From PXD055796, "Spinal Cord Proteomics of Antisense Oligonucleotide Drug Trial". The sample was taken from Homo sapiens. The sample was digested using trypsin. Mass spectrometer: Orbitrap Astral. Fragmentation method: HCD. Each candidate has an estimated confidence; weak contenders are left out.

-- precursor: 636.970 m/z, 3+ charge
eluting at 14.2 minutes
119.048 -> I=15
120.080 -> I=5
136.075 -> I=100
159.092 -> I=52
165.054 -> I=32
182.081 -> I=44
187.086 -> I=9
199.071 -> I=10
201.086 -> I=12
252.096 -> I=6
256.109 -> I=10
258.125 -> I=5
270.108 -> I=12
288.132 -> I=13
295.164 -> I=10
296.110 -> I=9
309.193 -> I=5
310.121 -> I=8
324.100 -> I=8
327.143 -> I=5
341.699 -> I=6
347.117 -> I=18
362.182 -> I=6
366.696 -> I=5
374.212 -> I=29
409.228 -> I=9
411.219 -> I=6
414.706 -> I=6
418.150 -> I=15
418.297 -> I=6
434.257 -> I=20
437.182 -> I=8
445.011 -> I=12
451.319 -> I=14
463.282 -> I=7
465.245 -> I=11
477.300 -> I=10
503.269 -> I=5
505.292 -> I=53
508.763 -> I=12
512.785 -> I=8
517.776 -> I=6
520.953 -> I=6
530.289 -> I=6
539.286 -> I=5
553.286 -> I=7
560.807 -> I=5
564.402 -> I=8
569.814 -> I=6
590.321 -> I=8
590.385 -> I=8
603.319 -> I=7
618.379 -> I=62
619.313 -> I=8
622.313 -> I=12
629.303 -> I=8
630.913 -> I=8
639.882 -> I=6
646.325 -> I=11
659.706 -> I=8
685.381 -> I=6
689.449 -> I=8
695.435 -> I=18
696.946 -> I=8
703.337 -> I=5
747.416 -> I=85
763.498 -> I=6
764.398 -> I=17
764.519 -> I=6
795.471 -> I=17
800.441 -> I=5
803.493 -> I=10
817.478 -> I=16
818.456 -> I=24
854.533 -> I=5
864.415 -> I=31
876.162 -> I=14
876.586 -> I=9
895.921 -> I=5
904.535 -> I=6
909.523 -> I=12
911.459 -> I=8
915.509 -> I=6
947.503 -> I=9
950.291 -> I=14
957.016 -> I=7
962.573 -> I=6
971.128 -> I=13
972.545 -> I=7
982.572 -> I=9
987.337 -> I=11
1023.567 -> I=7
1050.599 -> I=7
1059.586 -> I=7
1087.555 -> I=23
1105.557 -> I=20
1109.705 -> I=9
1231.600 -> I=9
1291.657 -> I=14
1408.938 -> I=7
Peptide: (tmtpro)-EALEAESAWC(cam)YLY (99%)
Mods: a TMTpro tag on the N-terminus and carbamidomethylation on C10 | Chemical formula: C81[13C]7H126N16[15N]2O27S | Calculated mass: 1907.8936 Da | Share of listed intensity explained: 45% | Cleavages seen: 10 of 12 | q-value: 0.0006 | Protein: Plectin (PLEC, Q15149) | Position in protein: 3812-3824 | Termini: one end was not made by the enzyme | Residues the ladder does not order: S7-A8, C10-Y11
Matched peaks:
136.075  imm. Y
159.092  imm. W
182.081  y1
201.086  internal EA
258.125  internal AW
295.164  y2
324.100  internal C(cam)Y
347.117  internal WC(cam)
418.150  internal AWC(cam)
434.257  b1
437.182  internal C(cam)YL
477.300  a2
505.292  b2
590.385  a3
618.379  b3
747.416  b4
800.441  b5-H2O
818.456  b5
947.503  b6
1087.555  b8-H2O
1105.557  b8
1291.657  b9